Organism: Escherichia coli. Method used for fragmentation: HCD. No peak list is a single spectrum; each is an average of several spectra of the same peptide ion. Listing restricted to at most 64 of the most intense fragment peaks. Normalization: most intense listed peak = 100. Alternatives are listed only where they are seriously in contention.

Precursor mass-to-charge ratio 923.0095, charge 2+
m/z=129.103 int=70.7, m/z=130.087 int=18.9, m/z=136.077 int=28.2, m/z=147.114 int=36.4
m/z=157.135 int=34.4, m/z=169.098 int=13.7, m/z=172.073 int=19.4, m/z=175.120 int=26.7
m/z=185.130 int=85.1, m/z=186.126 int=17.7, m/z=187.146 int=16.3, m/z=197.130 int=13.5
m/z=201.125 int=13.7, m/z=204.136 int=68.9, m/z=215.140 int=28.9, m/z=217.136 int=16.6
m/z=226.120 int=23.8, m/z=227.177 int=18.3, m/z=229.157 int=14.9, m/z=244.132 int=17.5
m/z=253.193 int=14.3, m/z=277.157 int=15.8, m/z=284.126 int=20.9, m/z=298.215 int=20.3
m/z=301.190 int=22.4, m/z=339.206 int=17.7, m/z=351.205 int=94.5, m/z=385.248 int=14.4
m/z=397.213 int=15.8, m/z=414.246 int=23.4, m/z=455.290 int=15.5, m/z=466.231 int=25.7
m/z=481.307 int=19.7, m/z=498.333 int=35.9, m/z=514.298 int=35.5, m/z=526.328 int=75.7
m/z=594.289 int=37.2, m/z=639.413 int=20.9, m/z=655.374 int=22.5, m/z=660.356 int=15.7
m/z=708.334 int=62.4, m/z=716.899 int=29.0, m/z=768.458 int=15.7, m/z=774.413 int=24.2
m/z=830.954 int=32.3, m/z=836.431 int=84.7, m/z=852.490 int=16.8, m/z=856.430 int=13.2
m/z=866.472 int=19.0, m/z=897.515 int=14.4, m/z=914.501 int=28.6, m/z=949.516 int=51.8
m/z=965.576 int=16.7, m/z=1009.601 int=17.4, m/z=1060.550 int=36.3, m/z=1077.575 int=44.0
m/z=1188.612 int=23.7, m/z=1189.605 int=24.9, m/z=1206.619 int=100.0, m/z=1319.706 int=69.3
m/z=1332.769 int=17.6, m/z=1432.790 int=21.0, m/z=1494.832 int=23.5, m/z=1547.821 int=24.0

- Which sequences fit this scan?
  LALDLLEQIKNGADFGK, probability 0.99

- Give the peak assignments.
  129.10 -> y1-H2O, 130.09 -> y1-NH3, 147.11 -> y1, 157.14 -> a2, 172.07 -> NG internal, 185.13 -> b2, 186.13 -> y2-H2O, 204.14 -> y2, 227.18 -> LL internal, 298.22 -> b3, 351.21 -> y3, 455.29 -> LDLL internal, 466.23 -> y4, 498.33 -> a5, 526.33 -> b5, 594.29 -> y6, 639.41 -> b6, 660.36 -> y12²⁺, 708.33 -> y7, 716.90 -> y13²⁺, 768.46 -> b7, 774.41 -> y14²⁺, 830.95 -> y15²⁺, 836.43 -> y8, 866.47 -> y16²⁺, 914.50 -> prec-NH3²⁺, 949.52 -> y9, 1009.60 -> b9, 1060.55 -> y10-NH3, 1077.58 -> y10, 1188.61 -> y11-H2O, 1189.61 -> y11-H2O+i, 1206.62 -> y11, 1319.71 -> y12, 1432.79 -> y13, 1494.83 -> b14, 1547.82 -> y14

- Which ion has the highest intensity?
  The ion y11 gives the peak at m/z 1206.619; it corresponds to the last 11 residues (EQIKNGADFGK), charge 1+.

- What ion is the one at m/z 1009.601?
  The signal at m/z 1009.601 is annotated b9: the first 9 residues (LALDLLEQI), charge 1+.

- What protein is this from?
  Peptidyl-prolyl cis-trans isomerase C (ppiC, P0A9L5), residues 17 to 33.